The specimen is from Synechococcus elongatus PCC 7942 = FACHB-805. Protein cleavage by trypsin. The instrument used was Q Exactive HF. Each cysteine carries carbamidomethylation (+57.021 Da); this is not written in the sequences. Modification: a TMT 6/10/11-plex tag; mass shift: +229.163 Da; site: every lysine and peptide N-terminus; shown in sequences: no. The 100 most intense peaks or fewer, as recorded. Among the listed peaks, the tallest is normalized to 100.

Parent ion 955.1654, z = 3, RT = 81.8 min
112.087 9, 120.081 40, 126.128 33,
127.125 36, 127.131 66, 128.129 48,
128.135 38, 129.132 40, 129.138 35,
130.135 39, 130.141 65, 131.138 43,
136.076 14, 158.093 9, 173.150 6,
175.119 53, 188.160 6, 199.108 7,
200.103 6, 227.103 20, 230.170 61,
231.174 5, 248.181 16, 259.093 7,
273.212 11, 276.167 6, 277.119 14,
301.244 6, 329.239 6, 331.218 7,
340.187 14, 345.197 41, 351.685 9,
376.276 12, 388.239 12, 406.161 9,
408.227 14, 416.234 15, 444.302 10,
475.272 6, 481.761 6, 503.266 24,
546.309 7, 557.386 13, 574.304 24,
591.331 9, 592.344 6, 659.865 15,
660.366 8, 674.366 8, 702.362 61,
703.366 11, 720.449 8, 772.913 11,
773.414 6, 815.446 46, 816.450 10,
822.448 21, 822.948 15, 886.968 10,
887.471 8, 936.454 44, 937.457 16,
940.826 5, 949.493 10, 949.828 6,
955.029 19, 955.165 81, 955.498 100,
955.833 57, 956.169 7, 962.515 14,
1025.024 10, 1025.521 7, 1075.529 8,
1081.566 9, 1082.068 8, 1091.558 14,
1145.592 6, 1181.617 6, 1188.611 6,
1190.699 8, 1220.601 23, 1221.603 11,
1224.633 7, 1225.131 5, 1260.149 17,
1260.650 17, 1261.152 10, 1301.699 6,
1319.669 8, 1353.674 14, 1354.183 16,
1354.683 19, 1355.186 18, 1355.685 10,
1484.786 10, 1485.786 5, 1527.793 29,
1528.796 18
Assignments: 955.498: prec^3 iso1 | 955.165: prec^3 | 127.131: reporter | 130.141: reporter | 702.362: b5 | 230.170: tag ion | 955.833: prec^3 iso2 | 175.119: y1 | 128.129: reporter | 815.446: b6 | 936.454: y9 | 131.138: reporter | 345.197: b1 | 120.081: immonium F | 129.132: reporter | 130.135: reporter | 128.135: reporter | 127.125: reporter | 129.138: reporter | 126.128: reporter | 1527.793: y14-17 | 574.304: b4 | 503.266: b3 | 1220.601: b9 | 822.448: y15^2 | 227.103: int. PE | 1528.796: y14-17 iso1 | 1260.650: y23^2 iso1 | 1260.149: y23^2 | 937.457: y9 iso1 | 416.234: b2 | 659.865: y12^2 | 822.948: y15^2 iso1 | 277.119: int. FE | 962.515: b7 | 1091.558: b8 | 340.187: int. PEL | 136.076: immonium Y | 388.239: a2 | 1221.603: b9 iso1 | 703.366: b5 iso1 | 772.913: y14^2 | 816.450: b6 iso1 | 949.493: prec-17^3 | 886.968: y16^2 | 1261.152: y23^2 iso2 | 1025.024: y18^2 | 158.093: y1-17 | 112.087: immonium R-17 | 406.161: int. FEE | 1081.566: y19^2 | 1319.669: b10 | 674.366: a5 | 1075.529: y10-17 | 1082.068: y19^2 iso1 | 660.366: y12^2 iso1 | 887.471: y16^2 iso1 | 259.093: int. EE | 546.309: a4 | 199.108: int. PE-28 | 1025.521: y18^2 iso1 | 956.169: prec^3 iso3 | 1224.633: y22^2 | 773.414: y14^2 iso1 | 276.167: y2 | 200.103: int. AQ | 1188.611: y11-17 | 949.828: prec-17^3 iso1 | 1301.699: y12-17 | 1145.592: y20^2 | 475.272: a3 | 231.174: tag ion iso1 | 1225.131: y22^2 iso1
Sequence: DASAQLFEEVPELLRPGGNAYTTR, probability 0.99
Modifications: only the fixed ones
Chemical formula: C123[13C]4H200N33[15N]O41
Monoisotopic mass: 2862.4715 Da
Explained intensity: 86%
Cleavages seen: 14 of 23
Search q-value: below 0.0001
Taxon: Synechococcus elongatus
Measured neutral mass: 2862.474 Da